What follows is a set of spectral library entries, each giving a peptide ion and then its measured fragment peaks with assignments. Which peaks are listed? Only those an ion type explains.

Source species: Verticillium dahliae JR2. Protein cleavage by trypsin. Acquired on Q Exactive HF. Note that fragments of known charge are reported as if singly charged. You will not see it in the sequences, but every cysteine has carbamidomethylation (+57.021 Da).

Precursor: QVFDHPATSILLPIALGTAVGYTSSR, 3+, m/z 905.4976
211.145 23 LP internal
282.182 43 PIA internal
349.182 6 y3
395.265 10 LPIA internal
450.230 8 y4
539.769 7 b10-H2O²⁺
613.298 12 y5
670.318 50 y6
769.383 44 y7
840.419 24 y8
941.471 32 y9
965.457 3 b9-H2O
966.441 3 b9-NH3
980.472 11 y10-H2O
983.457 8 b9
998.490 100 y10
1078.532 6 b10-H2O
1079.519 7 b10-NH3
1093.560 13 y11-H2O
1096.553 14 b10
1111.569 40 y11
1182.613 35 y12
1191.608 3 b11-H2O
1192.593 10 b11-NH3
1209.626 57 b11
1295.697 6 y13
1304.696 27 b12-H2O
1322.715 81 b12
1374.726 8 y14-H2O
1392.749 77 y14
1419.760 6 b13
Confidence: probable, 90%